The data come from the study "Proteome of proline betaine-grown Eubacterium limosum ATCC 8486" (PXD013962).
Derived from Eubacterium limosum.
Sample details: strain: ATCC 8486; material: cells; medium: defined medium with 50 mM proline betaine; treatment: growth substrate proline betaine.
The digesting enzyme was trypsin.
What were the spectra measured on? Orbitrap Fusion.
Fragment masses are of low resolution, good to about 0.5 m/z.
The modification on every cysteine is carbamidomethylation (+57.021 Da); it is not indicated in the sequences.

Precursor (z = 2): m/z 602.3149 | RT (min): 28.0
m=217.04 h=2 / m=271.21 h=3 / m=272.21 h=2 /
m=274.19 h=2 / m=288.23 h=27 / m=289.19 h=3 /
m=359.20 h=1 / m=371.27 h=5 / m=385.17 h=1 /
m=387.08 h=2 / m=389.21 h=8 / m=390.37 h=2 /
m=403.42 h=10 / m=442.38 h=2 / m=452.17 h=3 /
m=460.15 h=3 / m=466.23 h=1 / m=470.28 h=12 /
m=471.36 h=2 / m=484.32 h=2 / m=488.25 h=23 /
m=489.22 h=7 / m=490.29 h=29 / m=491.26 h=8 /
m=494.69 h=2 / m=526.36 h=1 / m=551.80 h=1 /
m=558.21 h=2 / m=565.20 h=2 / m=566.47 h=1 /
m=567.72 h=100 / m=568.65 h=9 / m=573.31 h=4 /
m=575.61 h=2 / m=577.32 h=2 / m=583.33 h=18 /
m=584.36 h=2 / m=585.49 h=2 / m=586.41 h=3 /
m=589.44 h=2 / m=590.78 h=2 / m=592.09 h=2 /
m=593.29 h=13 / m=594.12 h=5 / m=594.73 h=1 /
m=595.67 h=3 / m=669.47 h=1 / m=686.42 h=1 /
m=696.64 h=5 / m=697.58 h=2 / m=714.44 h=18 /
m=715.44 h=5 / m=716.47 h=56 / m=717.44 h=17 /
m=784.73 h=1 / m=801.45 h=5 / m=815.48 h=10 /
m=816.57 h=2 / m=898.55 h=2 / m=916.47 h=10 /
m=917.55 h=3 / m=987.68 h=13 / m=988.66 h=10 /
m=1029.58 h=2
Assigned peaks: 288.23 -> y2 +LR, 403.42 -> y3 +D, 490.29 -> y4 +S, 716.47 -> y6 +II, 815.48 -> y7 +V, 987.68 -> y9 +GD, 274.19 -> b3 +TDG, 389.21 -> b4 +D, 488.25 -> b5 +V, 714.44 -> b7 +II, 801.45 -> b8 +S, 916.47 -> b9 +D, 1029.58 -> b10 +L, 271.21 -> y2-NH3, 586.41 -> y5-NH3, 371.27 -> b4-H2O, 470.28 -> b5-H2O, 583.33 -> b6-H2O, 460.15 -> a5, 573.31 -> a6, 593.29 -> prec-H2O++, 390.37 -> b4 M+1, 471.36 -> b5-H2O M+1, 489.22 -> b5 M+1, 491.26 -> y4 M+1, 584.36 -> b6-H2O M+1, 715.44 -> b7 M+1, 717.44 -> y6 M+1, 816.57 -> y7 M+1, 917.55 -> b9 M+1, 988.66 -> y9 M+1
Hits:
- TDGDVIISDLR (prob. 0.99)
Modified residues: none
Mass error: +0.8 ppm
Intensity explained: 66%